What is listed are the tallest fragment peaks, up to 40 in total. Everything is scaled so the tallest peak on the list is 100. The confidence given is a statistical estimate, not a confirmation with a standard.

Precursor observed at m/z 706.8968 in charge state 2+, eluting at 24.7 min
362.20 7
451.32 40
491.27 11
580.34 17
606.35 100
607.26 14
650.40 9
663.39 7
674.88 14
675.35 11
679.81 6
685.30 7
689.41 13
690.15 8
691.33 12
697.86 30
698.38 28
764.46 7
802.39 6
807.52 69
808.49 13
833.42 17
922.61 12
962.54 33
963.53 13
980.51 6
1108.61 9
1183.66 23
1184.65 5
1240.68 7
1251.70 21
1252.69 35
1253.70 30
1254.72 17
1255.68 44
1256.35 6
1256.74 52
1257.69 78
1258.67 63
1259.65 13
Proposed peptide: (+304.21)-GEDVQEK(+304.21) [0.95]
Elemental formula: C48[13C]14H103N11[15N]4O21; Theoretical neutral mass: 1411.7804 Da; Intensity explained: 42%; From protein: Probable helicase with zinc finger domain (HELZ, P42694); Position in protein: 907-913
Peak labels: y1 451.32, y2 580.34, y4 807.52, y5 922.61, b1 362.20, b2 491.27, b3 606.35, b5 833.42, b6 962.54, y3-NH3 691.33, parent-H2O++ 697.86, b3 isotope 607.26, y4 isotope 808.49, b6 isotope 963.53

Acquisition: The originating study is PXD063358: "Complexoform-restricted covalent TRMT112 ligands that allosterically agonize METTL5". Sample: Homo sapiens. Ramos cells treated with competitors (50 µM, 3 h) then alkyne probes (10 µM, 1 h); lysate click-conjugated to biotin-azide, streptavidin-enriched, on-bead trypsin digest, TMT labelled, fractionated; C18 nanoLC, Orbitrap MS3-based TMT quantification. Sample conditions: strain: Ramos; material: cells; extract: streptavidin enrichment of probe-labelled proteins (protein-directed ABPP); method: TMT multiplex, MS3, Orbitrap; multiplexed conditions: DMSO or competitors FWG-1A, FWG-1B, FWG-2A, FWG-2B (50 µM, 3 h) followed by alkyne probes FWG-3A, FWG-3B, FWG-4A, FWG-4B (10 µM, 1 h); fraction: 03. The digest was prepared with trypsin. Fragmentation was done with CID. Fragment masses are of low resolution, good to about 0.5 m/z.